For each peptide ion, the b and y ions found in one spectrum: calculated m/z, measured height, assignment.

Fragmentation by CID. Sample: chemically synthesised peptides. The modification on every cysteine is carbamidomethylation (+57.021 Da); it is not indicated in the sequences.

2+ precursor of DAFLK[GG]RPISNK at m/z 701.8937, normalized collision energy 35
644.3802: 100 y10^2
608.8617: 56 y9^2
1055.5996: 42 b8
845.4628: 36 b6
558.3246: 32 y5
956.5636: 32 y7
714.4257: 29 y6
348.1878: 26 y3
535.3275: 24 y8^2
689.3617: 18 b5
334.1397: 16 b3
571.8195: 15 b9^2
628.8409: 11 b10^2
1069.6477: 11 y8
1256.6746: 11 b10
1142.6317: 10 b9
261.1557: 9 y2
478.7854: 9 y7^2
471.7614: 8 b7^2
447.2238: 6 b4
528.3035: 3 b8^2
942.5156: 3 b7
345.1845: 2 b5^2
357.7165: 2 y6^2
461.2718: 2 y4
423.2350: 1 b6^2
1216.7161: 1 y9

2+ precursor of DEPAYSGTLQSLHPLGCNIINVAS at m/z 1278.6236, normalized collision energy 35
1190.5837: 100 b22^2
1226.1023: 64 b23^2
1156.5889: 48 y22^2
1157.5983: 27 y11
1084.0281: 19 b20^2
1399.6488: 14 b13
1494.7733: 13 y14
1027.4860: 9 b19^2
1609.7856: 9 b15
1062.4739: 8 b10
918.9855: 6 y17^2
1141.0496: 6 b21^2
934.4153: 5 b9
947.4615: 5 y9
1060.5455: 5 y10
1072.5438: 5 y20^2
1294.6572: 5 y12
1622.8319: 4 y15
1981.0171: 4 y19
821.3312: 3 b8
1149.5059: 3 b11
1262.5900: 3 b12
1407.7413: 3 y13
1496.7015: 3 b14
1735.9160: 3 y16
1893.9851: 3 y18
576.2300: 2 b5
663.2620: 2 b6
1221.1101: 2 y23^2
1666.8071: 2 b16
1826.8378: 2 b17
913.9225: 1 b17^2
970.9440: 1 b18^2
1836.9636: 1 y17
1940.8807: 1 b18

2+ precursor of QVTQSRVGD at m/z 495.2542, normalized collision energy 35
762.3741: 100 y7
533.2678: 91 y5
428.7354: 75 b8^2
700.3737: 69 b6
799.4421: 51 b7
381.6907: 49 y7^2
661.3264: 43 y6
431.2249: 32 y8^2
457.2405: 32 b4
446.2358: 29 y4
290.1347: 28 y3
400.2247: 27 b7^2
329.1819: 26 b3
228.1343: 20 b2
191.0663: 18 y2
350.6905: 8 b6^2
544.2725: 8 b5
856.4636: 7 b8
861.4424: 5 y8
331.1668: 3 y6^2

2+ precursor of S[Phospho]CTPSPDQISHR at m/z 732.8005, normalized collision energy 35
518.7621: 100 y9^2
1036.5171: 93 y9
569.2860: 64 y10^2
649.3013: 55 y11^2
640.3525: 49 y5
852.4323: 44 y7
399.2099: 26 y3
328.0363: 16 b2
426.7198: 15 y7^2
429.0840: 14 b3
512.2939: 12 y4
939.4643: 8 y8
710.2215: 6 b6
312.1779: 5 y2
470.2358: 5 y8^2
825.2485: 5 b7
526.1367: 4 b4
645.7447: 4 b11^2
1137.5647: 4 y10
1290.4821: 4 b11
613.1688: 3 b5
378.1934: 2 y6^2
755.3795: 2 y6
1066.3911: 2 b9
953.3071: 1 b8

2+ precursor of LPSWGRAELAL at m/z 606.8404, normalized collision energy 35
550.2984: 100 y10^2
541.2769: 69 b5
505.7745: 35 b9^2
1002.5367: 10 y9
729.4254: 9 y7
1010.5418: 8 b9
449.2325: 7 b8^2
897.4577: 7 b8
203.1390: 4 y2
1081.5789: 4 b10
915.5047: 3 y8
298.1761: 2 b3
501.7720: 2 y9^2
1099.5895: 2 y10
211.1441: 1 b2
365.2163: 1 y7^2
697.3780: 1 b6

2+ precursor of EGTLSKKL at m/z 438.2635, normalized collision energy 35
373.7422: 100 y7^2
372.7162: 94 b7^2
744.4250: 39 b7
475.3239: 35 y4
345.2314: 28 y6^2
260.1969: 26 y2
588.4079: 19 y5
388.2918: 14 y3
746.4771: 11 y7
288.1190: 10 b3
401.2031: 9 b4
689.4556: 9 y6
132.1019: 8 y1
187.0713: 7 b2
616.3301: 7 b6
294.7076: 5 y5^2
488.2351: 4 b5
308.6687: 2 b6^2

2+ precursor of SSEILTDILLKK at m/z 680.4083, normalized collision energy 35
943.6187: 100 y8
830.5346: 71 y7
614.4600: 47 y5
1056.7028: 35 y9
593.3763: 24 y10^2
636.8923: 24 y11^2
729.4869: 24 y6
304.1139: 18 b3
417.1980: 18 b4
528.8550: 18 y9^2
501.3759: 12 y4
530.2820: 12 b5
631.3297: 12 b6
746.3567: 12 b7
972.5248: 12 b9
1085.6089: 12 b10
1185.7454: 12 y10
275.2078: 6 y2
472.3130: 6 y8^2
859.4407: 6 b8
1213.7039: 6 b11